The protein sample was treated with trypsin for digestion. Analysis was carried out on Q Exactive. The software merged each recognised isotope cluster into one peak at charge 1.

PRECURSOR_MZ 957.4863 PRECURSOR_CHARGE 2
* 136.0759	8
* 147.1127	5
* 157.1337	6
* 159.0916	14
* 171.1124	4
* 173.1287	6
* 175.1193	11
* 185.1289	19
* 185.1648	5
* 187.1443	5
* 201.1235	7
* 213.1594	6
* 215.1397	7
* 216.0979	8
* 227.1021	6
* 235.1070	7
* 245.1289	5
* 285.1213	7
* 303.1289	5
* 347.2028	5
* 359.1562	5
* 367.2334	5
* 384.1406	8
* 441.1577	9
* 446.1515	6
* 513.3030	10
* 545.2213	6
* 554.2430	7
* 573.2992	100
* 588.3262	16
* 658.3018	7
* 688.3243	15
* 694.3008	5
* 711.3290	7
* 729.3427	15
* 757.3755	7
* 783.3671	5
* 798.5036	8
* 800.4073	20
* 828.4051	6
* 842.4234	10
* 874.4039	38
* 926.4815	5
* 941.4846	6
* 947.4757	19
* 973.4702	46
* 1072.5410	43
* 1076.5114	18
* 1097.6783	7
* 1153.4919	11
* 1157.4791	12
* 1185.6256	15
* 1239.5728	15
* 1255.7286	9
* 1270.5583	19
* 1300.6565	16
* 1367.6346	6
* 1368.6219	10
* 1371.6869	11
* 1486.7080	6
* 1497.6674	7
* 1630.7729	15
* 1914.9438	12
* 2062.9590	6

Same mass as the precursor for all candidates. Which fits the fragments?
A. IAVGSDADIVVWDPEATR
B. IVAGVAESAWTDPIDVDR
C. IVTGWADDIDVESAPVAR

Which one? A, IAVGSDADIVVWDPEATR. Looking at matched b and y ions, we get 16 for A, 3 for B and 2 for C.

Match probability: 99%
Explained peaks: a(2) at 157.13, immonium W at 159.09, int(AV) at 171.11, y(1) at 175.12, b(2) at 185.13, int(IV-28) at 185.16, int(IV) at 213.16, int(PE) at 227.10, y(3) at 347.20, int(VGSD) at 359.16, y(5) at 573.30, y(6) at 688.32, b(8)-18 at 711.33, b(8) at 729.34, b(9) at 842.42, y(7) at 874.40, b(10) at 941.48, y(8) at 973.47, y(9) at 1072.54, y(10) at 1185.63, y(11) at 1300.66, y(12) at 1371.69, y(13) at 1486.71, y(15) at 1630.77